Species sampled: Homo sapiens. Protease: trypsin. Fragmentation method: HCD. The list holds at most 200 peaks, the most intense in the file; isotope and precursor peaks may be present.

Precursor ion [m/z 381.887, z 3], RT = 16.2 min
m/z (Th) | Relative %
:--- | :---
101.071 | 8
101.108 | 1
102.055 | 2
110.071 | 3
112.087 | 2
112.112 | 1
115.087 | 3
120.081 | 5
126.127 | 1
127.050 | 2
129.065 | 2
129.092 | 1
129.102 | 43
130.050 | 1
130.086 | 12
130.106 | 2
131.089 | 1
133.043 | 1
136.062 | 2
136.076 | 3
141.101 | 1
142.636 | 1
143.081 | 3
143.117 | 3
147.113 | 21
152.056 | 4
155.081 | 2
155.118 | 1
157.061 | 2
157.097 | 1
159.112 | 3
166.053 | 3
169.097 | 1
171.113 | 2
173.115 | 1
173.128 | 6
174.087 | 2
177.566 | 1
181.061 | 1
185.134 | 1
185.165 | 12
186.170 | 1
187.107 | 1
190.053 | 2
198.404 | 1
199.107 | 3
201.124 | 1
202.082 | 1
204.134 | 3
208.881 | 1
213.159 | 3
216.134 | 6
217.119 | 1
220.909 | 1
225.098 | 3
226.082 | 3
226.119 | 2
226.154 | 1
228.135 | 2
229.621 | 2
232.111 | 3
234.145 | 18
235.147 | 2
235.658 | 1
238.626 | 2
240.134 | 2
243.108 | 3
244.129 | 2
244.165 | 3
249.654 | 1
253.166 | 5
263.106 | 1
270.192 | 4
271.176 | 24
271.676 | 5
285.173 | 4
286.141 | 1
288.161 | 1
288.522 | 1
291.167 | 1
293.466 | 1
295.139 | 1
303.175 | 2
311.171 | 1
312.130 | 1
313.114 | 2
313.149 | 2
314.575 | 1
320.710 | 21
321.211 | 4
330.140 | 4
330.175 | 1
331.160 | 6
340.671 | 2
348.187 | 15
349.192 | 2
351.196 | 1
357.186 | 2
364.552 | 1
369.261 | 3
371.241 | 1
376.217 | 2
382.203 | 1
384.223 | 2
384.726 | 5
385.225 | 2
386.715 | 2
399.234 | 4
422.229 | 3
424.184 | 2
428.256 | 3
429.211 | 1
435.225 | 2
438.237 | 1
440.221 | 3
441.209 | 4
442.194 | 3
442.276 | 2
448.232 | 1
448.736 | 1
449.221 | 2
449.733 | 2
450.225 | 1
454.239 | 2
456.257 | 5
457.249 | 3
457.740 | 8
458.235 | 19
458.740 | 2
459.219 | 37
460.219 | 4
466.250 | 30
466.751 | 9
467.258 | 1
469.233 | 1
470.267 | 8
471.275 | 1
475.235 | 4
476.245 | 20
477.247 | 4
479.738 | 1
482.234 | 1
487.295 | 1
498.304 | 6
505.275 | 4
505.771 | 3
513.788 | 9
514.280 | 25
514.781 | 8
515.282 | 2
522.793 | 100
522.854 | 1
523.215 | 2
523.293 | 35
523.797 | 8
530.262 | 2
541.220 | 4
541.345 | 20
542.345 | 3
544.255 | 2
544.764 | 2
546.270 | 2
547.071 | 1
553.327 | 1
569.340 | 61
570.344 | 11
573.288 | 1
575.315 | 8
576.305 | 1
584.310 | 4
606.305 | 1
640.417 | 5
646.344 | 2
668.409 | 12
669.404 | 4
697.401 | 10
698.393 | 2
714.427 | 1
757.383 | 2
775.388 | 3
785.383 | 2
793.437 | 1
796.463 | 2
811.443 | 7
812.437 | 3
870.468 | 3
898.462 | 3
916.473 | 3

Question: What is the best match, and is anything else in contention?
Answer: VLREAVQNSK (99%)

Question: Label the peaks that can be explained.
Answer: 147.113 y1, 234.145 y2, 348.187 y3, 476.245 y4, 238.626 y4(2+), 575.315 y5, 288.161 y5(2+), 646.344 y6, 775.388 y7, 466.250 y8(2+), 311.171 y8(3+), 522.793 y9(2+), 213.159 b2, 369.261 b3, 185.134 b3(2+), 498.304 b4, 249.654 b4(2+), 569.340 b5, 285.173 b5(2+), 668.409 b6, 796.463 b7, 129.102 y1-18, 130.086 y1-17, 216.134 y2-18, 217.119 y2-17, 330.175 y3-18, 331.160 y3-17, 458.235 y4-18, 459.219 y4-17, 229.621 y4-18(2+), 757.383 y7-18, 457.249 y8-18(2+), 457.740 y8-17(2+), 513.788 y9-18(2+), 514.280 y9-17(2+), 185.165 a2, 541.345 a5, 640.417 a6, 143.117 int(AV-28), 171.113 int(AV), 174.087 int(NS-28), 202.082 int(NS), 228.135 int(VQ), 243.108 int(QN), 270.192 int(LR), 312.130 int(QNS-18), 330.140 int(QNS), 357.186 int(REA), 399.234 int(LRE), 429.211 int(VQNS), 456.257 int(REAV), 101.071 imm(Q), 101.108 imm(K), 102.055 imm(E), 112.087 imm(R-17), 130.106 y1-18 13C, 131.089 y1-17 13C, 186.170 a2 13C, 235.147 y2 13C, 349.192 y3 13C, 460.219 y4-17 13C, 466.751 y8(2+) 13C, 477.247 y4 13C, 514.781 y9-17(2+) 13C, 515.282 y9-17(2+) 13C2, 523.293 y9(2+) 13C, 523.797 y9(2+) 13C2, 542.345 a5 13C, 570.344 b5 13C